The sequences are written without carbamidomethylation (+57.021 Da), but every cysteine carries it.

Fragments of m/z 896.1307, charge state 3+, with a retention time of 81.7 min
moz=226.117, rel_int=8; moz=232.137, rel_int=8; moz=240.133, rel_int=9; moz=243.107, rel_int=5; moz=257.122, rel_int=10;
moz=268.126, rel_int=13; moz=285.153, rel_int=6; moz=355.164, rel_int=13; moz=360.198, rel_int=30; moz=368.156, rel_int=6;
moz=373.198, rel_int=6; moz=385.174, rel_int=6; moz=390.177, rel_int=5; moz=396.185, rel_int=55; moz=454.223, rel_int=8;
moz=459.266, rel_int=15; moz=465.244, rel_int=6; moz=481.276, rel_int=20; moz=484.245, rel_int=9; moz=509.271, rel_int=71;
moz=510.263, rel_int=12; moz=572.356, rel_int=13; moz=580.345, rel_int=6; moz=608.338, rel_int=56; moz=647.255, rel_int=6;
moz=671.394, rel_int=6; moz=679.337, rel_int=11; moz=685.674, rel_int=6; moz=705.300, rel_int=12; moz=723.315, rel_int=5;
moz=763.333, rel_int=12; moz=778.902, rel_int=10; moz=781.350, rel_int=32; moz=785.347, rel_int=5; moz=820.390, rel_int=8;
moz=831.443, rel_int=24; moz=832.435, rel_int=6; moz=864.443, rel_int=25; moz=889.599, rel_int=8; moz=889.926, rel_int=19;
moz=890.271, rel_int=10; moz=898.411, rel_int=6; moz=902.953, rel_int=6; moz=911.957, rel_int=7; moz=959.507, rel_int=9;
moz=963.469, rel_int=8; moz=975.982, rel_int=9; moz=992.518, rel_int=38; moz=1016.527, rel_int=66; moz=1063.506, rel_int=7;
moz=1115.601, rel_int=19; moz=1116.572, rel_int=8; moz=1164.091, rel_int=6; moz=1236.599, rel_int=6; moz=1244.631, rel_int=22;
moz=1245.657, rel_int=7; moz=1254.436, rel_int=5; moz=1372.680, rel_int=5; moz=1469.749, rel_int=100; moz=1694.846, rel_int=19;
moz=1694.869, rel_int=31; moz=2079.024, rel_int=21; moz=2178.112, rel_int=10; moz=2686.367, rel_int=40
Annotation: {"int(QP)": 226.117, "y2": 232.137, "a3": 240.133, "int(QQ)": 257.122, "b3": 268.126, "int(GVQ)": 285.153, "y3": 360.198, "b4": 396.185, "y4": 459.266, "a5": 481.276, "b5": 509.271, "y5": 572.356, "a6": 580.345, "b6": 608.338, "int(PQPQEV)": 679.337, "y7": 831.443, "b8": 864.443, "y16-18^2": 902.953, "y16^2": 911.957, "y8": 959.507, "y17^2": 975.982, "b9": 992.518, "y9": 1016.527, "y10": 1115.601, "y11": 1244.631, "y12": 1372.680, "y13": 1469.749, "y15": 1694.869, "y18": 2079.024, "y19": 2178.112, "p": 2686.367}
Suggested sequence: [-17.0265]-QGVQIVQQQPQPQEVGQCVLVQGR, 0.99
Modified residues: cyclisation to pyroglutamate on the N-terminus
Explained intensity: 72%
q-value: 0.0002
Measured neutral mass: 2685.370 Da
Residues the ladder does not order: Q1-V3, P10-Q11, C18-V19, G23-R24

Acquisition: Sample details: organism: Hordeum vulgare; strain: Golden Promise; material: embryo; extract: phosphopeptide enrichment (HAMMOC, titania). The digesting enzyme was trypsin. Spectrometer: TripleTOF 5600.